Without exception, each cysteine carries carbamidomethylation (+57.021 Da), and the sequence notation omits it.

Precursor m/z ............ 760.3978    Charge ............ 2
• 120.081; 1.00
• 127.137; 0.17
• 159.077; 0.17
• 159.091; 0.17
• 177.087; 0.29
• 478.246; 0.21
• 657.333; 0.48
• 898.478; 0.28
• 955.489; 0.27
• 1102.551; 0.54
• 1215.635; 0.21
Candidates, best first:
1. RADVSQLQGFLGASA (90%)
Mods: none | Elemental formula: C65H106N20O22 | Protein's organism: Chlamydomonas reinhardtii | Neutral mass: 1518.781 Da
Assigned peaks:
177.087,y2
657.333,b6
898.478,b8
955.489,b9
478.246,b9^2
1102.551,b10
1215.635,b11
159.077,y2-H2O
120.081,F immonium

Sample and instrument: The sample was sourced from Chlamydomonas reinhardtii. Proteolysis: trypsin. Spectrometer: Orbitrap Fusion.